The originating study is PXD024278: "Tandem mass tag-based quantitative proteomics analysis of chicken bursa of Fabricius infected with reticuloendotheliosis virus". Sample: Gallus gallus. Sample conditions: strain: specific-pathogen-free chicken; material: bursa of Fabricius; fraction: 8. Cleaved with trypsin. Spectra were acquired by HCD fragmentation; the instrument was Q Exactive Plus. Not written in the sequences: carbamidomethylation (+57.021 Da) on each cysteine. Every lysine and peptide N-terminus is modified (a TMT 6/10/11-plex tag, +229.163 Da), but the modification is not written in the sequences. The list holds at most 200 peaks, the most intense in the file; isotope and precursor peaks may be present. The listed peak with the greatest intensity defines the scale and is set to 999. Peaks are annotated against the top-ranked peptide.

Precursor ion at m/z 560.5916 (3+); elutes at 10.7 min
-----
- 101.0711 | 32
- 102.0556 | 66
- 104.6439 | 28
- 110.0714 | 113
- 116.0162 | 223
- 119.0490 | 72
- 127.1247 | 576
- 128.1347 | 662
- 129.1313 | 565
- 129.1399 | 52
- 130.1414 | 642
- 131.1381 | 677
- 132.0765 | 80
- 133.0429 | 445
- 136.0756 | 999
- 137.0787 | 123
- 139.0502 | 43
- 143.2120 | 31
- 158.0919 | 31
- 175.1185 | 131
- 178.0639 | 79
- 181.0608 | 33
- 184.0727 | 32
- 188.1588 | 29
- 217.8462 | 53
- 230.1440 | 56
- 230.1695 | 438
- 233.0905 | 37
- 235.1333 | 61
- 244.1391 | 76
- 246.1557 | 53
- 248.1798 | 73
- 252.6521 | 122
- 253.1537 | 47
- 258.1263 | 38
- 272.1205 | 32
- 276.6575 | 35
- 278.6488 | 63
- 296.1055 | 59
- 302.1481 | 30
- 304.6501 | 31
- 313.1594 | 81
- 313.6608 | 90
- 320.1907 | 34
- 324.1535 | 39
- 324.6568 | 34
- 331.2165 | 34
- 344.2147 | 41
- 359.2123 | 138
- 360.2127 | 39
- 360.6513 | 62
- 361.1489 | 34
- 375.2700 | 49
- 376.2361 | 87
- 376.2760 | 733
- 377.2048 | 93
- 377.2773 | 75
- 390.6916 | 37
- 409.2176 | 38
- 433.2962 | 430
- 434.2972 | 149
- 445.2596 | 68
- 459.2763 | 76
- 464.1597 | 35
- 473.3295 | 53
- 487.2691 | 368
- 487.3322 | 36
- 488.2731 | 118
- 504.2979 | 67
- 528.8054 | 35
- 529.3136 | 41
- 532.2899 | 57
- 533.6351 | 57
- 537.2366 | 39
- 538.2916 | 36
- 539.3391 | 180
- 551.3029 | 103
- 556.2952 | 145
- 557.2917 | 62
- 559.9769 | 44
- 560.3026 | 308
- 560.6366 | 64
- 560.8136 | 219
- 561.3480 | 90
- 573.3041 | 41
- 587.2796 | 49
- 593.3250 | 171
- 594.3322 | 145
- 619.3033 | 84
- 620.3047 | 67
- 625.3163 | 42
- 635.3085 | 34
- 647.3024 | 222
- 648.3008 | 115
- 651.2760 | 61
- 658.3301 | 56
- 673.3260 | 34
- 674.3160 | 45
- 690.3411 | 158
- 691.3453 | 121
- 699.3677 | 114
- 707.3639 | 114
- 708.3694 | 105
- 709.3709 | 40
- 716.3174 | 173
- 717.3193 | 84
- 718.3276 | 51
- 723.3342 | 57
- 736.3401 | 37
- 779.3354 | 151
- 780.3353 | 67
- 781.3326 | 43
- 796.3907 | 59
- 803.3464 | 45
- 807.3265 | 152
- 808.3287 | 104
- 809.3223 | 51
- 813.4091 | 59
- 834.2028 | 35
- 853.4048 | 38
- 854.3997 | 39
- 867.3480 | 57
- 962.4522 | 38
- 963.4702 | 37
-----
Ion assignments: {"102.0556": "Imm-E", "127.1247": "reporter", "128.1347": "reporter", "129.1313": "reporter", "129.1399": "reporter", "130.1414": "reporter", "131.1381": "reporter", "133.0429": "Imm-C(cam)", "136.0756": "Imm-Y", "137.0787": "Imm-Y M+1", "230.1695": "cleaved tag", "376.2760": "y1+", "377.2048": "b1+", "377.2773": "y1+ M+1", "537.2366": "b2+", "539.3391": "y2+", "587.2796": "b3-CH4SO+", "651.2760": "b3+", "674.3160": "b4-CH4SO+", "699.3677": "y3+", "796.3907": "y4-NH3+", "813.4091": "y4+", "867.3480": "b5+"}
What it could be:
* M[Oxidation]CNSENCYK 99%
Elemental formula: C62[13C]8H112N16[15N]2O23S3
Monoisotopic mass: 1678.7519 Da
Precursor mass error: +0.6 ppm
Intensity explained: 46%
Bonds covered: 7 of 8
Protein match: Tubulin gamma complex component 3 (TUBGCP3, A0A8V0YDA9)
Position in protein: 368-376
Species: Gallus gallus
Neutral mass: 1678.753 Da
Stretches of unproven order: S4-E5